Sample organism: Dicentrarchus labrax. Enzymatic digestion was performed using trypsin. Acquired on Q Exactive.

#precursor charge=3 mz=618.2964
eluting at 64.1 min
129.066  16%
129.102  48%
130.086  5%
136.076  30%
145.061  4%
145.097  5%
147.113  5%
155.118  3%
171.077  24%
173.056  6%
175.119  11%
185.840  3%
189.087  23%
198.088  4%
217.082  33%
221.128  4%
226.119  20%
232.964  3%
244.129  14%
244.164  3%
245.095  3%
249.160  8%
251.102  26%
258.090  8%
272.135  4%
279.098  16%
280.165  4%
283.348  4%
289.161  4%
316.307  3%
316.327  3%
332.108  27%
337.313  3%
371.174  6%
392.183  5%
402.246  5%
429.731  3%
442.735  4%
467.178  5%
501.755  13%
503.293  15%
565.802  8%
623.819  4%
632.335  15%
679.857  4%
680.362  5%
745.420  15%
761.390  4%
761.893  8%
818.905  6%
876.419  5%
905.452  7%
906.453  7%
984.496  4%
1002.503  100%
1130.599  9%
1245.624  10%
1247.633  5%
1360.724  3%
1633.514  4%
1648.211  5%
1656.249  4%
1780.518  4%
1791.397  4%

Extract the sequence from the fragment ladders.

The neutral mass of the precursor (m/z 618.2964, 3+) is 1851.867 Da.

The y-ion series, read from the C-terminus, with a start of 19.018 (water plus a proton):
y1 175.119: +156.101 = R
y2 289.161: +114.042 = N
y3 402.246: +113.085 = L/I
y4 503.293: +101.047 = T
y5 632.335: +129.042 = E
y6 745.420: +113.085 = L/I
y7 905.452: +160.032 = C(+57.02)
y8 1002.503: +97.051 = P
y9 1130.599: +128.096 = K
y10 1245.624: +115.025 = D
MH+ exceeds the last y ion by 607.25, corresponding to residues not identified by this step

b series read N-terminus first; origin at a proton (1.007):
b2 217.082: +216.075 = a gap that could be D + T, or E + S
b3 332.108: +115.026 = D

Across the two ladders, b 332.108 to the complement of y 1245.624: 276.15 = a gap that could be L/I + Y

That gives <gap 216.075>D<gap 276.15>DKPC(cam)LETLNR; these steps do not settle the rest. Read L as L or I.

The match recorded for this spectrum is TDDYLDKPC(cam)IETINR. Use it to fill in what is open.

216.075: TD, 216.075 by calculation
276.15: YL, 276.147 by calculation
The whole peptide comes to 1851.867 Da, against 1851.867 measured.

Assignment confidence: 0.99
Fragment annotation: 136.076 imm. Y; 175.119 y1; 189.087 a2; 217.082 b2; 244.129 int(DK); 251.102 int(DY-CO); 258.090 int(PC(cam)); 272.135 y2-NH3; 279.098 int(DY); 289.161 y2; 332.108 b3; 371.174 int(PC(cam)I); 392.183 int(DYL); 402.246 y3; 501.755 y8++; 503.293 y4; 565.802 y9++; 632.335 y5; 679.857 y11++; 680.362 y11++ 13C; 745.420 y6; 761.390 y12++; 818.905 y13++; 876.419 y14++; 905.452 y7; 906.453 y7 13C; 984.496 y8-H2O; 1002.503 y8; 1130.599 y9; 1245.624 y10